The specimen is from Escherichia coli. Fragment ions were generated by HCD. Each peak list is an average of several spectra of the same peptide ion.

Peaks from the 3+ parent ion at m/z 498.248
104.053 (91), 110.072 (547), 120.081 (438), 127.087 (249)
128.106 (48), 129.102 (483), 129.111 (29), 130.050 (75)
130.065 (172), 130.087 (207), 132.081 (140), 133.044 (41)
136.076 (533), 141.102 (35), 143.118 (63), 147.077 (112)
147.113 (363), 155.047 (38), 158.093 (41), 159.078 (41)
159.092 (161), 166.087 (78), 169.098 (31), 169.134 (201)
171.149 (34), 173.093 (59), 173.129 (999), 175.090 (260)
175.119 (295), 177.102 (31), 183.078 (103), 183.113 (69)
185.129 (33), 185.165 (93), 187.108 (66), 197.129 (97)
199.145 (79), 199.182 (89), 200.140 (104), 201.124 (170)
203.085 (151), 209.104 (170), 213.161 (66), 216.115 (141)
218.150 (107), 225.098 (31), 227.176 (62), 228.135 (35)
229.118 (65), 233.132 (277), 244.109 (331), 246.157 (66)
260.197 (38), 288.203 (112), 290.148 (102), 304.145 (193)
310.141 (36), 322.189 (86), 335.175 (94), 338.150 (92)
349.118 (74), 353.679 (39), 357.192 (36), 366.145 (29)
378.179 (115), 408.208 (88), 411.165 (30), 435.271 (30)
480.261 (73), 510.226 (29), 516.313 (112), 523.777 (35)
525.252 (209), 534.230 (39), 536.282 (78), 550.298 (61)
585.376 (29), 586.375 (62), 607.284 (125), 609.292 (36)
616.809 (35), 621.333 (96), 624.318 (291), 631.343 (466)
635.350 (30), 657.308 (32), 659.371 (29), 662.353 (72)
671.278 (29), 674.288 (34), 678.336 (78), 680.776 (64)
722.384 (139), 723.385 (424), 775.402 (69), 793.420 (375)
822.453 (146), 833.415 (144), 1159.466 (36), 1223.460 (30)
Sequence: M(+15.99)LDASHVVVFC(+57.02)AK
Confidence: 0.99
Elemental formula: C65H105N17O19S2 | Intensity explained: 35% | Bonds covered: 10 of 12 | Source protein: Oxygen-insensitive NAD(P)H nitroreductase (nfsB, P38489) | Residues: 75-87
Marked peaks:
imm(M)	104.053
imm(H)	110.072
imm(F)	120.081
y1-H2O	129.102
y1-NH3	130.087
imm(C(cam))	133.044
y1	147.113
b2-CH4SO	197.129
y2-H2O	200.140
y2-NH3	201.124
y2	218.150
a2	233.132
y6-NH3^2	353.679
y3	378.179
internal-DASH	411.165
internal-HVVV	435.271
y8^2	480.261
y9^2	523.777
y4	525.252
b6-CH4SO	607.284
y11^2	616.809
y5	624.318
b6	671.278
y6	723.385
y7	822.453